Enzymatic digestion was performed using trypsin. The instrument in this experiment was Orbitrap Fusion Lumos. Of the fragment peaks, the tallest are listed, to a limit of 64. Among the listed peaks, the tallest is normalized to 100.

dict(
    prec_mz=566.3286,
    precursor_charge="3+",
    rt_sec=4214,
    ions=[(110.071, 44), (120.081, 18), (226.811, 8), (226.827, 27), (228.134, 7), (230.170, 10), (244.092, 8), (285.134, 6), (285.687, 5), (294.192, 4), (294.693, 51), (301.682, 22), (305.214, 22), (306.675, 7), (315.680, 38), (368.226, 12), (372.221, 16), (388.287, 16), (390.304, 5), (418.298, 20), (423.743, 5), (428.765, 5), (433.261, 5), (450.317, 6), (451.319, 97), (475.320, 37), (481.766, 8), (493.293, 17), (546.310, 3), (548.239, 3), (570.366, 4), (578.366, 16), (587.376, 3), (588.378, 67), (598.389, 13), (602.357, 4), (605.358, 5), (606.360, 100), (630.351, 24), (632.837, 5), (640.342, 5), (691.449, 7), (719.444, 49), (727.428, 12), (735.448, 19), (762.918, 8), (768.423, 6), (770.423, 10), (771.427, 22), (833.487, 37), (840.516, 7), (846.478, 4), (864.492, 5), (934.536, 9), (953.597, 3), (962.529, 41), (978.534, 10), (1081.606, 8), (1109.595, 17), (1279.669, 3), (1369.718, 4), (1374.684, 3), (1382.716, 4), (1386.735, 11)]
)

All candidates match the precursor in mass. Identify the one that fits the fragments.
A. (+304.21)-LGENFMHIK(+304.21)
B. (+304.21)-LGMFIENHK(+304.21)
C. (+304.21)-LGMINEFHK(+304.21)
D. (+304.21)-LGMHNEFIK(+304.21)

The answer is C, (+304.21)-LGMINEFHK(+304.21). b and y ions matched: 5 for A, 10 for B, 17 for C and 8 for D.

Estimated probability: 0.99
Matched peaks:
b3	606.36
y1	451.32
y2	588.38
y2^2	294.69
b4	719.44
immonium H	110.07
b6	962.53
b5	833.49
b2	475.32
whole tag	305.21
b1	418.30
y3	735.45
immonium F	120.08
b7	1109.60
a3	578.37
y3^2	368.23
y5	978.53
a6	934.54
int(NE)	244.09
a7	1081.61
a4	691.45
int(IN)	228.13
int(FH)	285.13
y8^2	640.34
a1	390.30
y4	864.49
y4-H2O^2	423.74
y2-H2O	570.37
y4-H2O	846.48
y8	1279.67
y6^2	546.31
Probably co-isolated: (+304.21)-TSHILIEFK(+304.21) (3+), giving b2 493.29, y2 598.39, b3 630.35, y3 727.43, y4 840.52, y5 953.60